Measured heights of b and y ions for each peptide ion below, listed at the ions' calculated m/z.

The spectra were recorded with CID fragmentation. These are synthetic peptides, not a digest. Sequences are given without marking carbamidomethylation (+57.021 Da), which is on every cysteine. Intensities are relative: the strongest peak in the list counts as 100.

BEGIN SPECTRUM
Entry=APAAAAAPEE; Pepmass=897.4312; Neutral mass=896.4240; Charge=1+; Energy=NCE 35
m/z|Int.|Ion
311.171|6|b4
374.156|8|y3
382.208|14|b5
445.193|7|y4
453.246|37|b6
524.283|100|b7
587.267|2|y6
621.336|2|b8
658.304|4|y7
729.341|1|y8
750.378|10|b9
826.394|1|y9
END SPECTRUM

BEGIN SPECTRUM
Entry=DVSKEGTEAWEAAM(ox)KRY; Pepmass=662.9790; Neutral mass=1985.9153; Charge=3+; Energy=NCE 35
m/z|Int.|Ion
215.103|5|b2
302.135|3|b3
338.182|5|y2
342.679|2|y5^2+
378.197|9|y6^2+
430.230|3|b4
442.718|5|y7^2+
466.277|6|y3
535.758|6|y8^2+
552.254|3|b10^2+
559.272|9|b5
571.277|16|y9^2+
613.313|9|y4
616.294|6|b6
635.798|31|y10^2+
652.294|2|b12^2+
684.350|17|y5
686.322|8|y11^2+
687.812|5|b13^2+
714.832|56|y12^2+
717.341|3|b7
755.387|23|y6
761.330|3|b14^2+
779.354|91|y13^2+
843.401|28|y14^2+
846.384|8|b8
884.429|17|y7
886.917|100|y15^2+
903.428|5|b16^2+
917.421|14|b9
1070.509|5|y8
1103.500|5|b10
1232.543|3|b11
END SPECTRUM

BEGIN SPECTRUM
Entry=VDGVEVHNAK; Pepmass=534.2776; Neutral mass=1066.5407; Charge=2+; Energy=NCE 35
m/z|Int.|Ion
215.103|6|b2
218.150|2|y2
272.124|13|b3
332.193|10|y3
349.185|4|y6^2+
371.193|5|b4
398.719|2|y7^2+
425.706|1|b8^2+
427.230|100|y8^2+
461.225|1|b9^2+
469.252|22|y4
484.743|37|y9^2+
500.235|5|b5
568.320|23|y5
599.304|3|b6
697.363|68|y6
736.362|7|b7
796.431|5|y7
850.405|3|b8
853.453|18|y8
921.442|4|b9
968.480|5|y9
END SPECTRUM

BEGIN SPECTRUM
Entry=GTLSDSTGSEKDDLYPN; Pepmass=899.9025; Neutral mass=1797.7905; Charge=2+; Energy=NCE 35
m/z|Int.|Ion
393.177|8|y3
474.219|1|b5
569.257|1|y10^2+
589.762|2|b12^2+
703.818|2|b14^2+
719.321|1|b8
764.326|2|y14^2+
785.349|13|b15^2+
806.353|3|b9
820.868|2|y15^2+
833.876|22|b16^2+
864.410|5|y7
871.392|41|y16^2+
993.452|2|y8
1080.484|2|y9
1137.506|4|y10
1178.517|3|b12
1238.554|2|y11
1293.544|3|b13
1325.586|3|y12
1406.628|21|b14
1569.692|100|b15
END SPECTRUM

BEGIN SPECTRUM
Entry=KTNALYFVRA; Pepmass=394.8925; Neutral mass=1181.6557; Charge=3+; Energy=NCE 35
m/z|Int.|Ion
246.650|53|y4^2+
264.661|37|b5^2+
328.182|98|y5^2+
344.193|1|b3
345.224|41|y3
346.192|67|b6^2+
384.724|2|y6^2+
415.230|73|b4
419.727|17|b7^2+
420.242|9|y7^2+
469.261|4|b8^2+
492.293|100|y4
527.788|4|y9^2+
528.314|96|b5
547.311|16|b9^2+
655.356|87|y5
691.377|27|b6
END SPECTRUM

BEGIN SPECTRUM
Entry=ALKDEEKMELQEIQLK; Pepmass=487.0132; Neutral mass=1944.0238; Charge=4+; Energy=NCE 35
m/z|Int.|Ion
157.115|1|b3^2+
185.128|1|b2
251.173|2|y4^2+
260.197|3|y2
315.695|2|y5^2+
358.843|1|b9^3+
379.724|7|y6^2+
388.255|10|y3
396.537|6|b10^3+
439.224|100|b11^3+
473.239|2|b8^2+
501.340|21|y4
519.932|4|b13^3+
537.760|14|b9^2+
557.293|2|b5
566.308|2|y9^2+
587.641|4|y14^3+
594.302|28|b10^2+
600.313|3|b15^3+
630.382|55|y5
658.332|20|b11^2+
686.336|2|b6
722.853|11|b12^2+
758.441|2|y6
759.398|1|y12^2+
779.395|1|b13^2+
843.424|3|b14^2+
END SPECTRUM

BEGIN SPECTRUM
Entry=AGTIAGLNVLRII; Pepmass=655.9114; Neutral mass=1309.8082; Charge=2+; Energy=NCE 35
m/z|Int.|Ion
245.186|5|y2
343.198|2|b4
401.287|16|y3
414.235|3|b5
484.816|2|y9^2+
514.371|8|y4
533.822|100|b11^2+
541.358|4|y10^2+
584.340|3|b7
590.364|38|b12^2+
591.882|1|y11^2+
613.440|4|y5
620.393|1|y12^2+
698.383|1|b8
727.482|7|y6
797.452|4|b9
840.567|2|y7
897.588|11|y8
910.536|9|b10
968.625|6|y9
1066.637|20|b11
1179.721|2|b12
END SPECTRUM

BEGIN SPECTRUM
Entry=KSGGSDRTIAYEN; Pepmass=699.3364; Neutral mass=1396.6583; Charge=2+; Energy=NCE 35
m/z|Int.|Ion
216.134|2|b2
262.103|5|y2
417.209|1|b5
425.167|8|y3
451.738|5|b9^2+
487.257|13|b10^2+
496.204|8|y4
532.236|25|b6
534.751|2|y9^2+
568.788|50|b11^2+
609.288|4|y5
633.310|100|b12^2+
635.289|3|y12^2+
688.337|4|b7
789.385|4|b8
866.437|29|y7
902.469|30|b9
973.506|36|b10
981.464|3|y8
1068.496|3|y9
1125.517|3|y10
1136.569|20|b11
1182.539|18|y11
1265.612|5|b12
1269.571|40|y12
END SPECTRUM

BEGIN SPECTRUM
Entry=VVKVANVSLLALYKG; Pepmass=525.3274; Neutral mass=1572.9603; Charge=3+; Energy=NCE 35
m/z|Int.|Ion
332.705|8|y6^2+
355.732|8|b7^2+
367.198|15|y3
399.248|15|b8^2+
426.307|15|b4
455.790|15|b9^2+
480.282|31|y4
482.297|15|y9^2+
497.345|100|b5
512.332|77|b10^2+
539.319|8|y10^2+
547.850|23|b11^2+
551.319|38|y5
604.392|46|b12^2+
611.388|15|b6
664.403|23|y6
685.924|77|b13^2+
688.419|31|y13^2+
737.953|15|y14^2+
749.971|31|b14^2+
END SPECTRUM

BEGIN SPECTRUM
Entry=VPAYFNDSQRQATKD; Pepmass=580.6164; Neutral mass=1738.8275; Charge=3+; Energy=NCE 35
m/z|Int.|Ion
467.241|33|y8^2+
524.755|10|y9^2+
562.283|24|y5
653.812|5|b11^2+
655.310|33|y11^2+
689.331|10|b12^2+
692.340|14|b6
718.384|5|y6
736.842|43|y12^2+
739.855|19|b13^2+
772.360|90|y13^2+
803.902|24|b14^2+
807.367|10|b7
820.887|100|y14^2+
END SPECTRUM

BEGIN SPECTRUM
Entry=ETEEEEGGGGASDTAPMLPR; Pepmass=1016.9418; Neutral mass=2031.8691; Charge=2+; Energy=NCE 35
m/z|Int.|Ion
385.256|4|y3
613.349|100|y5
618.225|1|b5
684.386|13|y6
747.268|3|b6
785.434|10|y7
804.289|2|b7
837.375|2|y17^2+
861.311|2|b8
900.461|12|y8
901.897|3|y18^2+
918.332|4|b9
975.354|3|b10
987.493|20|y9
1046.391|6|b11
1058.530|6|y10
1115.551|11|y11
1133.423|4|b12
1172.573|8|y12
1229.594|8|y13
1248.450|6|b13
1286.616|19|y14
1349.498|7|b14
1415.658|8|y15
1420.535|54|b15
1544.701|4|y16
1648.628|9|b17
1761.712|22|b18
END SPECTRUM